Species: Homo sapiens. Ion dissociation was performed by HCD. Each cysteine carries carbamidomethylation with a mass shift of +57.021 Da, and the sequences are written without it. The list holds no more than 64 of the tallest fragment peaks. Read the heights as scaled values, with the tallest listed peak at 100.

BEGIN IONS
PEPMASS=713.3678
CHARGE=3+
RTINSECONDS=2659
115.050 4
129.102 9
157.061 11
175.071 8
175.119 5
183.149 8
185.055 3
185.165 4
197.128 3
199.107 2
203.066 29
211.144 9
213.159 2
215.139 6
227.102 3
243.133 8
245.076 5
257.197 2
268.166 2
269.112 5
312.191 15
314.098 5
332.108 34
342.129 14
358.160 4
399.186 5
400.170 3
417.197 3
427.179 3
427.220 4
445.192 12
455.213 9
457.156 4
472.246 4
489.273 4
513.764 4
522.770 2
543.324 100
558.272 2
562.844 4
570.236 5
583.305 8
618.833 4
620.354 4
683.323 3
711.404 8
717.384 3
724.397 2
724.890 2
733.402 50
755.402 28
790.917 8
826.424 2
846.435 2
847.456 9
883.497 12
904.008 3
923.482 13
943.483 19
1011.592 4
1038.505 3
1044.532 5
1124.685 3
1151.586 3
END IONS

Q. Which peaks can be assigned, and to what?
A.
175.119 y1 +R
543.324 y5
755.402 y7 +PD
883.497 y8 +K
1011.592 y9 +K
1124.685 y10 +L
562.844 y10 2+
620.354 y11 2+ +D
733.402 y13 2+ +PE
790.917 y14 2+ +D
847.456 y15 2+ +L
904.008 y16 2+ +L
203.066 b2 +SD
332.108 b3 +E
445.192 b4 +L
558.272 b5 +L
724.397 y13-H2O 2+
724.890 y13-NH3 2+
185.055 b2-H2O
314.098 b3-H2O
427.179 b4-H2O
175.071 a2
417.197 a4
199.107 internal-PE-CO
215.139 internal-EL-CO
227.102 internal-PE
243.133 internal-EL
245.076 internal-DE
257.197 internal-KK
342.129 internal-DPE
358.160 internal-DEL
455.213 internal-LDPE
457.156 internal-DPED
583.305 internal-PEDLK
711.404 internal-PEDLKK

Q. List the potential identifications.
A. SDELLDPEDLKKPDPASLR - 99%